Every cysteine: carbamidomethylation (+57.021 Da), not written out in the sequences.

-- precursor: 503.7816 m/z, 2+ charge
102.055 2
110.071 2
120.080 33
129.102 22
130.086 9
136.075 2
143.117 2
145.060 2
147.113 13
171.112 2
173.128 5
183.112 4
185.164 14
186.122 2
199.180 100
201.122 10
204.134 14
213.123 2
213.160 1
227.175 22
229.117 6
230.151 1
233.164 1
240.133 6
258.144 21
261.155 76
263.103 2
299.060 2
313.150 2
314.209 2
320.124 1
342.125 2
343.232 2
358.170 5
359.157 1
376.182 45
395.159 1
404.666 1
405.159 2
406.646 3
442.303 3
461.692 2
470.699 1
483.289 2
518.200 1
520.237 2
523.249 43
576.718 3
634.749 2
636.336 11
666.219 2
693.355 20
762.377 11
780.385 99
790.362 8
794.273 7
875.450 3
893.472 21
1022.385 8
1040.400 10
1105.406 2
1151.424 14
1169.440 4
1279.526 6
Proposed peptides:
#1 ILSGLFDGGK (confidence 99%)
Molecular formula: C46H75N11O14; Calculated monoisotopic mass: 1005.5495 Da; Error: -0.8 ppm; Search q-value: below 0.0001; Protein: Uncharacterized protein (HMPREF9195_02279, A0AA87TE37); Position in protein: 125-134; Order not shown by the fragments: none
Matched peaks:
* 199.180 = a2
* 780.385 = y8
* 261.155 = y3
* 376.182 = y4
* 523.249 = y5
* 120.080 = immonium F
* 227.175 = b2
* 129.102 = y1-H2O
* 258.144 = internal-LSG
* 893.472 = y9
* 693.355 = y7
* 204.134 = y2
* 147.113 = y1
* 762.377 = y8-H2O
* 636.336 = y6
* 201.122 = internal-LS
* 130.086 = y1-NH3
* 240.133 = internal-LSG-H2O
* 358.170 = y4-H2O
* 173.128 = internal-LS-CO
* 183.112 = internal-LS-H2O
* 186.122 = y2-H2O
* 263.103 = internal-FD
* 145.060 = internal-SG
* 143.117 = internal-GL-CO
* 171.112 = internal-GL
* 314.209 = b3
* 320.124 = internal-FDG
* 359.157 = y4-NH3

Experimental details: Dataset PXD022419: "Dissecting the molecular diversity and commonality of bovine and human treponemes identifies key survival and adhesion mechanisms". Sample conditions: material: cell pellet. Proteins were subjected to digestion with trypsin. Instrument | Q Exactive.